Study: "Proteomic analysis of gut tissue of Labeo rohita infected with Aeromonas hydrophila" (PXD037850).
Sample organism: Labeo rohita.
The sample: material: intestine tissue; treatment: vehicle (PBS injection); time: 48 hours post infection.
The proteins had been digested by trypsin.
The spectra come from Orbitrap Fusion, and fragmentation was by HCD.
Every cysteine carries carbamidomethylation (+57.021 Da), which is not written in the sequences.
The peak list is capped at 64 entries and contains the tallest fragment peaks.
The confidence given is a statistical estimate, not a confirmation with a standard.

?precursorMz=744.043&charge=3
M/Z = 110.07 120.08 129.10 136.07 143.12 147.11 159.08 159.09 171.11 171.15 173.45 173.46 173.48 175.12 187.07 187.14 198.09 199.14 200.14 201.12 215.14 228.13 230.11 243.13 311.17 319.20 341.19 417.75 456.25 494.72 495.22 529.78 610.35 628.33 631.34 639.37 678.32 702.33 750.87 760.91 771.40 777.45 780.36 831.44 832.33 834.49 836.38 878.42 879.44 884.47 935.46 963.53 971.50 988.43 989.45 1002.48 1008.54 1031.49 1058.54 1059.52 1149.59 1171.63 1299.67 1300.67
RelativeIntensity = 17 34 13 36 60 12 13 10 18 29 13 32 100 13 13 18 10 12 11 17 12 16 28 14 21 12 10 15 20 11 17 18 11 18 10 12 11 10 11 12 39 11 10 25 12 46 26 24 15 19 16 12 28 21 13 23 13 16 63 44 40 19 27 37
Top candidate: AVGNM(+15.99)DDLVGALSSLSDLHATK
Chance of being right: 90%
PTMs: oxidation on M5 | Formula: C93H156N26O35S | Bonds covered: 13 of 21 | Source protein: Hemoglobin subunit alpha-like protein (ROHU_017593, A0A498NG19) | Residues: 71-92 | Observed mass: 2229.107 Da | Residues whose order the peaks leave open: A1-V2, N4-L8, S16-L18, A20-T21
Annotation:
ion	m/z
immonium H	110.07
y(1)-H2O	129.10
a(2)	143.12
y(1)	147.11
b(2)	171.11
a(3)	200.14
b(3)	228.13
y(3)	319.20
y(4)	456.25
y(10)++	529.78
y(7)	771.40
b(8)	832.33
y(8)	884.47
y(9)	971.50
b(10)	988.43
y(10)	1058.54
y(11)	1171.63
y(13)	1299.67
y(13) 13C	1300.67